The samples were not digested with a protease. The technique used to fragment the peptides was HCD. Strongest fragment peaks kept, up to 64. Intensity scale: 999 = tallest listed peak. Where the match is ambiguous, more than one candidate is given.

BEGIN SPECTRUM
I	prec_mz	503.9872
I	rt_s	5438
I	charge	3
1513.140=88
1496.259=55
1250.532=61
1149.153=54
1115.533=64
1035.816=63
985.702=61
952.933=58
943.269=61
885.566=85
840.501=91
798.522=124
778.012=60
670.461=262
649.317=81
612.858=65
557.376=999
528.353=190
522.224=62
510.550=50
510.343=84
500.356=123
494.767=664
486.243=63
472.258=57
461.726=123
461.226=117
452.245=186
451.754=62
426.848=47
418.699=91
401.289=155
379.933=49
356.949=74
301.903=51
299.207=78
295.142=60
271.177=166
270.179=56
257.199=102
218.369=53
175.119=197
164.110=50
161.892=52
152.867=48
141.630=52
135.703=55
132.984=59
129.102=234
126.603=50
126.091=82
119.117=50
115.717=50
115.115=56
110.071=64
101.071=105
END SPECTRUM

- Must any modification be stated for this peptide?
  No modifications to list.

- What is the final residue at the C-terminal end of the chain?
  R = arginine.

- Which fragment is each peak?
  y1 (175.12); y3 (401.29); y4 (500.36); y5 (557.38); y6 (670.46); y7 (798.52); y8 (885.57); b2 (257.20); b2++ (129.10); b5 (528.35); b8 (840.50); y2-NH3 (271.18); b5-H2O (510.34); internal-KGL (299.21); immonium Q (101.07)

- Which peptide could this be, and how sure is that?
  KKGLTPSQIGVILR
Confidence: high
Other contenders: -

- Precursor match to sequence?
  m/z calculated: 503.9874. Resulting error: -0.3 ppm.

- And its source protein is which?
  Small ribosomal subunit protein uS15 (RPS13, P62277), residues 42 to 55.

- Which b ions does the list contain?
  b2, b5 and b8.

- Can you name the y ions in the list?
  y1, y3, y4, y5, y6, y7 and y8.